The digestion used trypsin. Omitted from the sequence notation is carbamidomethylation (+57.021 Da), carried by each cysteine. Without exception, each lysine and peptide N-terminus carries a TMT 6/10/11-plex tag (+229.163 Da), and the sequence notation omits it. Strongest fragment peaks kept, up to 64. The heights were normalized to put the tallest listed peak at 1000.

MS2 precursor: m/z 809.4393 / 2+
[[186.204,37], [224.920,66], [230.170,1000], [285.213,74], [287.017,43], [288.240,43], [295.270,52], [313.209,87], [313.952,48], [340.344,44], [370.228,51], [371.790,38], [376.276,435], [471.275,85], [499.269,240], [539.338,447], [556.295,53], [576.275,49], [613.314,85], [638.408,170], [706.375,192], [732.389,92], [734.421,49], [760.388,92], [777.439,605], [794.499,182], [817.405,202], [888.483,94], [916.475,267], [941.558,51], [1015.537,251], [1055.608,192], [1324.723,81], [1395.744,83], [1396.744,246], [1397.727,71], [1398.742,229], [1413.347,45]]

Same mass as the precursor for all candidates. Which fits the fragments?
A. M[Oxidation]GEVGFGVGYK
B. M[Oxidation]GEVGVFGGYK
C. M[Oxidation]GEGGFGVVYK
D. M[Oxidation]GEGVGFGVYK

M[Oxidation]GEGGFGVVYK, labeled C.

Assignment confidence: 99%
Ions assigned: cleaved tag at 230.170, b2-CH4SO at 370.228, y1 at 376.276, b3-CH4SO at 499.269, y2 at 539.338, b4-CH4SO at 556.295, b5-CH4SO at 613.314, y3 at 638.408, b6-CH4SO at 760.388, prec-CH4SO^2 at 777.439, y5 at 794.499, b7-CH4SO at 817.405, b8-CH4SO at 916.475, y6 at 941.558, b9-CH4SO at 1015.537, y8 at 1055.608